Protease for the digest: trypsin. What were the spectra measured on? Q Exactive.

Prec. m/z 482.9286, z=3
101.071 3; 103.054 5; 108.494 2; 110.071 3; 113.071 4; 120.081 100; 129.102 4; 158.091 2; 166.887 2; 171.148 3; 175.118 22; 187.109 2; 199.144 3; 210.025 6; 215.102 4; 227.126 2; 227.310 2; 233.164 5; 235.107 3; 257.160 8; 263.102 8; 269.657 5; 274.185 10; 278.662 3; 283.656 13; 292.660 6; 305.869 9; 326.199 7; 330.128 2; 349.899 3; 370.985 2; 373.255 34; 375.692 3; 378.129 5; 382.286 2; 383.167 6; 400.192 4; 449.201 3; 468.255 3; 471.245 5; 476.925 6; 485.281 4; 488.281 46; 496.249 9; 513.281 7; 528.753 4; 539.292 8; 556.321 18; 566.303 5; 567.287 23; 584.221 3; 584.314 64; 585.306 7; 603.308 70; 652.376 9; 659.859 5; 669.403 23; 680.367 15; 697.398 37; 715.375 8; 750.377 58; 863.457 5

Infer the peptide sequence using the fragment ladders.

The neutral mass of the precursor (m/z 482.9286, 3+) is 1445.764 Da.

y-ion series, C-terminus onward, starting at 19.018 (water plus a proton):
y1 175.118: +156.100 = R
y2 274.185: +99.067 = V
y3 373.255: +99.070 = V
y4 488.281: +115.026 = D
y5 603.308: +115.027 = D
y6 750.377: +147.069 = F
y7 863.457: +113.080 = L/I
Subtract the last y ion from the whole peptide (MH+): 583.31 = a stretch that the mass alone does not identify

b series | from N-terminus | start H+ (1.007):
b 400.192: +399.185 = a stretch that the mass alone does not identify
b 513.281: +113.089 = L/I
b 584.314: +71.033 = A
b 697.398: +113.084 = L/I

Sequence with mass gaps: [399.185 Da]LALFDDVVR. Any L could be I.

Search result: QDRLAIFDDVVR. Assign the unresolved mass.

QDR weighs 399.187, for the gap of 399.185.
Whole peptide: calculated 1445.763 Da, measured 1445.764.

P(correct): 0.99
Fragment matches: 101.071 a1, 120.081 imm F, 158.091 y1-NH3, 171.148 internal-VV-CO, 175.118 y1, 187.109 internal-DV-CO, 199.144 internal-VV, 215.102 internal-DV, 235.107 internal-FD-CO, 257.160 y2-NH3, 263.102 internal-FD, 274.185 y2, 283.656 b5-H2O++, 292.660 b5++, 330.128 internal-DDV, 373.255 y3, 375.692 y6++, 378.129 internal-FDD, 383.167 b3-NH3, 400.192 b3, 471.245 b8-H2O++, 476.925 precursor-H2O+++, 485.281 a4, 488.281 y4, 496.249 b4-NH3, 513.281 b4, 528.753 b9-H2O++, 556.321 a5, 566.303 b5-H2O, 567.287 b5-NH3, 584.314 b5, 603.308 y5, 659.859 y11++, 669.403 a6, 680.367 b6-NH3, 697.398 b6, 750.377 y6, 863.457 y7